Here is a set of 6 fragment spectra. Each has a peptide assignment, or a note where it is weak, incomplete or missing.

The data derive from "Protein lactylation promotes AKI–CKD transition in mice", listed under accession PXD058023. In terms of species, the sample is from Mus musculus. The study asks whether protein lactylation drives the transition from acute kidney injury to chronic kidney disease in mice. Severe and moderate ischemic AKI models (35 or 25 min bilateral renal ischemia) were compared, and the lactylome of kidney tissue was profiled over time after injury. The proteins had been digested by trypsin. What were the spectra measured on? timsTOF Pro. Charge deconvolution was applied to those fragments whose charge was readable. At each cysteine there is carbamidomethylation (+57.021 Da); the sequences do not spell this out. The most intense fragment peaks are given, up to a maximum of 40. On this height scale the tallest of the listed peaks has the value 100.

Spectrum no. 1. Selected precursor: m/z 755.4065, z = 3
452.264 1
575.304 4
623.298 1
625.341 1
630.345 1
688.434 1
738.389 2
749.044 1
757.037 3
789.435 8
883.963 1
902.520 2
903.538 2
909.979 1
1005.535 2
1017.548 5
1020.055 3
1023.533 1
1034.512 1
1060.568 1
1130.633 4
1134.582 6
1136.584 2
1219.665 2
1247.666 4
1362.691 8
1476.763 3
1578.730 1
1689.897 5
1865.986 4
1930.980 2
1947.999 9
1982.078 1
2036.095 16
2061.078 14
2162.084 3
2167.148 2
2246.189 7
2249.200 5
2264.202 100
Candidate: VEGIVHPTTAEIDLK(hib)EEIGK
Chance of being right: 90%
Matched peaks: y5 at 575.304, y6 at 789.435, y7 at 902.520, y8 at 1017.548, y9 at 1130.633, y10++ at 630.345, y15++ at 883.963, y16 at 1865.986, y18 at 2036.095, b10 at 1005.535, b11 at 1134.582, b12 at 1247.666, b13 at 1362.691, b14++ at 738.389, b15 at 1689.897, b16++ at 909.979, b17 at 1947.999, b18 at 2061.078, b17-NH3 at 1930.980, a12 at 1219.665, p at 2264.202

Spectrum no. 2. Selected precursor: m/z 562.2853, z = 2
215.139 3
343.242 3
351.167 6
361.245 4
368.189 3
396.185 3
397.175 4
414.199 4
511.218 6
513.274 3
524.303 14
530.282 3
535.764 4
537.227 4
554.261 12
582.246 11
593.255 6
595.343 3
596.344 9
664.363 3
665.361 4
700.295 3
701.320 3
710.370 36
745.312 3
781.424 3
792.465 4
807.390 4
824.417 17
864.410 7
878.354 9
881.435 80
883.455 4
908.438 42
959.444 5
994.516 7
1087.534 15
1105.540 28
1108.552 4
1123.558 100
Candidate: ELGNDAYK(hib)K
Chance of being right: 90%
Matched peaks: y2 at 361.245, y3 at 524.303, y4 at 595.343, y5 at 710.370, y6 at 824.417, y7 at 881.435, y8 at 994.516, b4 at 414.199, y6-NH3 at 807.390, y7-NH3 at 864.410, b4-H2O at 396.185, b4-NH3 at 397.175, b5-H2O at 511.218, b6-H2O at 582.246, b7-H2O at 745.312, b8-H2O at 959.444, a2 at 215.139, p at 1123.558

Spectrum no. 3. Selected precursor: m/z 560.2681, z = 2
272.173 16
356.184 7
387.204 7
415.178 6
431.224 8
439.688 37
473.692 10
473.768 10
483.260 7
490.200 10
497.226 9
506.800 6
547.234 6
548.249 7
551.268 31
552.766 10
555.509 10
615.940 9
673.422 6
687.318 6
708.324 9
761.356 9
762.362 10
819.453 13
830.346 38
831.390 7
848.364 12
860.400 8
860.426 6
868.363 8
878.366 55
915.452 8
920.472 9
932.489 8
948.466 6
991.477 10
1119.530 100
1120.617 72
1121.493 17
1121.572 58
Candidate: QMVK(hib)CDPR
Chance of being right: 90%
Matched peaks: y2 at 272.173, y3 at 387.204, y4 at 547.234, y5 at 761.356, y6 at 860.426, y7 at 991.477, b6 at 848.364, b6-H2O at 830.346, p-H2O++ at 551.268, p at 1119.530, int(K(hib)CD) at 490.200

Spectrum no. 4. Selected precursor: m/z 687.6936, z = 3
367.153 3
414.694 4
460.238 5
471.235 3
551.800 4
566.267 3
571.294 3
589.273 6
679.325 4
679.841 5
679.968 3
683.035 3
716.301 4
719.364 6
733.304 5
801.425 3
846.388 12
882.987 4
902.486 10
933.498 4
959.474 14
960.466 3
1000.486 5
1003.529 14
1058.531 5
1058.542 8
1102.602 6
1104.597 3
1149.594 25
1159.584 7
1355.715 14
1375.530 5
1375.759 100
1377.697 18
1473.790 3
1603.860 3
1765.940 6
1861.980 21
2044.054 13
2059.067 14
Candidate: HHGQEGSILVTK(hib)VEEPSK
Chance of being right: 40%
Matched peaks: y4 at 460.238, y5 at 589.273, y7 at 902.486, y8 at 1003.529, y9 at 1102.602, y9++ at 551.800, b7 at 733.304, b7++ at 367.153, b8 at 846.388, b9 at 959.474, b10 at 1058.542, b11 at 1159.584, b14++ at 801.425, b8-H2O++ at 414.694, b9-H2O++ at 471.235, b11-H2O++ at 571.294, b12-H2O at 1355.715

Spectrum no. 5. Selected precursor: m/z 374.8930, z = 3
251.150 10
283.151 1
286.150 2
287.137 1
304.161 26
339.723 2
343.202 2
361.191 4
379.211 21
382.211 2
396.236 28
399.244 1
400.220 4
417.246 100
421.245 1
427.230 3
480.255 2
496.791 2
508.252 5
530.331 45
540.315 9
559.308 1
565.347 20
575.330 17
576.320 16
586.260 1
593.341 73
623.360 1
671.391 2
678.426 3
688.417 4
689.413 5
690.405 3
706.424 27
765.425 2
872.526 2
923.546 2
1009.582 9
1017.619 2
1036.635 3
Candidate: LHQK(hib)LLER
Chance of being right: 90%
Matched peaks: y2 at 304.161, y3 at 417.246, y4 at 530.331, y6 at 872.526, y7 at 1009.582, b2 at 251.150, b3 at 379.211, b4 at 593.341, b5 at 706.424, y2-H2O at 286.150, y2-NH3 at 287.137, y3-NH3 at 400.220, b4-H2O at 575.330, b4-NH3 at 576.320, b5-H2O at 688.417, a4 at 565.347, a5 at 678.426, int(HQK(hib)) at 480.255

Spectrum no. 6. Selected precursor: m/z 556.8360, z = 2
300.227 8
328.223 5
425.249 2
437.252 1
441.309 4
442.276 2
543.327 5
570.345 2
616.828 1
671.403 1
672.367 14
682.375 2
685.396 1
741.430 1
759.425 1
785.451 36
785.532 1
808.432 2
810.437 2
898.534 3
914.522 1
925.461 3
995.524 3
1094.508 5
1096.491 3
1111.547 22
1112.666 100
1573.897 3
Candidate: K(hib)IIETPGIR
Chance of being right: 90%
Matched peaks: y4 at 442.276, y5 at 543.327, y6 at 672.367, y7 at 785.451, y8 at 898.534, b2 at 328.223, b3 at 441.309, b4 at 570.345, b5 at 671.403, y4-NH3 at 425.249, b7-NH3 at 808.432, a2 at 300.227, p at 1112.666